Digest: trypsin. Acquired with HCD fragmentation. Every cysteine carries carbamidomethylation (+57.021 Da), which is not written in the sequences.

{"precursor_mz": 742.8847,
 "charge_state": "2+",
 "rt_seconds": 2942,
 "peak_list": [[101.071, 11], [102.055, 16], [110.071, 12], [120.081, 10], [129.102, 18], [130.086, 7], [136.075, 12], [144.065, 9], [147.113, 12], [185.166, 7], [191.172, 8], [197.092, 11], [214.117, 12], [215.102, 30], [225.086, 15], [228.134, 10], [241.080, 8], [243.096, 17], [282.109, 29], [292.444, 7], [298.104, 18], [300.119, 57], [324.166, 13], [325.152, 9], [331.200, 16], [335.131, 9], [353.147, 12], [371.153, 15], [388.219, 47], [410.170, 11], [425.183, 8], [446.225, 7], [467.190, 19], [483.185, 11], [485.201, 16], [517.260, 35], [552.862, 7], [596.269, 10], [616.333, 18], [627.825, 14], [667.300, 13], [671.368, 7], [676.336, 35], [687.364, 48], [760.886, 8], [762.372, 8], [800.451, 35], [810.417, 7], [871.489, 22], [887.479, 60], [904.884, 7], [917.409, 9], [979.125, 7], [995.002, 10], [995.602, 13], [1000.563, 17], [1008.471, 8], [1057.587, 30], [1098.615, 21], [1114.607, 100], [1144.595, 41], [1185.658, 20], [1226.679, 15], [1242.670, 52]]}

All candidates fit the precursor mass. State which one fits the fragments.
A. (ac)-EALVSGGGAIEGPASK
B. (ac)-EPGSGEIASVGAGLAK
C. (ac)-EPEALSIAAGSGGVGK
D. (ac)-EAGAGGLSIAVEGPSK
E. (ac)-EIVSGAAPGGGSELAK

D; (ac)-EAGAGGLSIAVEGPSK. Matched b and y ions stand at 3 for A, 1 for B, 1 for C, 17 for D and 1 for E.

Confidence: 0.99
Identified fragments:
1114.607 → y12
887.479 → y9
300.119 → b3
1242.670 → y14
687.364 → y7
388.219 → y4
800.451 → y8
517.260 → y5
215.102 → a2
1057.587 → y11
282.109 → b3-H2O
1185.658 → y13
467.190 → b6-H2O
616.333 → y6
129.102 → y1-H2O
1000.563 → y10
243.096 → b2
331.200 → y3
102.055 → imm. E
485.201 → b6
225.086 → b2-H2O
371.153 → b4
667.300 → b8-H2O
147.113 → y1
353.147 → b4-H2O
410.170 → b5-H2O
228.134 → internal GGL
144.065 → a1
130.086 → y1-NH3